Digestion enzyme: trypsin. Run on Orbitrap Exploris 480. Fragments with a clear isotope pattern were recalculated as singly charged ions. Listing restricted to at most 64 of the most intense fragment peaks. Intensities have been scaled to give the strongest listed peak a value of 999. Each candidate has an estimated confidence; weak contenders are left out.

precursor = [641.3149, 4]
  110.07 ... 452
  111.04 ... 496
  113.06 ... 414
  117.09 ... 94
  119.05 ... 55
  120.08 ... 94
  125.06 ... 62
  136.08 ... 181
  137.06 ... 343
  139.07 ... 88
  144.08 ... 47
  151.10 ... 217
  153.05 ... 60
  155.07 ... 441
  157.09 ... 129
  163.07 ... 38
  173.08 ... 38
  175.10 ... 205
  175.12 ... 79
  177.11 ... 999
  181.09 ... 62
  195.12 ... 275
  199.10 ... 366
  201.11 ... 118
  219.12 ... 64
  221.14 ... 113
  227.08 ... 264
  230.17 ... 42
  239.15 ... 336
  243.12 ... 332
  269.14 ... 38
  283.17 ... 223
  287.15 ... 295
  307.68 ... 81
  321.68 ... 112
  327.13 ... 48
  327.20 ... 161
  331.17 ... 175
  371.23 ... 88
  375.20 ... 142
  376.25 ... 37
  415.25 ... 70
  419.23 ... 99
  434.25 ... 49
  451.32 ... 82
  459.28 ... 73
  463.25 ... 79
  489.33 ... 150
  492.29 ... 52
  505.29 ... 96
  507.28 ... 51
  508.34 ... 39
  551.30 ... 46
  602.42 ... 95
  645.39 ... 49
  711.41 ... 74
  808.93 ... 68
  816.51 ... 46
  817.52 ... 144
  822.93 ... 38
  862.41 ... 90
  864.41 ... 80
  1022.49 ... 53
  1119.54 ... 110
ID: (tmtpro)-EAHVYC(cam)EIHPNDVSDAFVR
Estimated confidence: fairly confident, 90%
Modified residues: a TMTpro tag on the N-terminus and carbamidomethylation on C6; Chemical formula: C106[13C]7H169N29[15N]2O35S; Precursor mass error: +0.4 ppm; Share of listed intensity explained: 13%; Backbone bonds with an ion: 7 of 18; Measured neutral mass: 2561.230 Da
Matched peaks: {"110.07": "immonium H", "120.08": "immonium F", "136.08": "immonium Y", "175.12": "y1", "321.68": "b3 2+", "434.25": "b1", "492.29": "y4", "505.29": "b2", "1022.49": "y9", "1119.54": "y10"}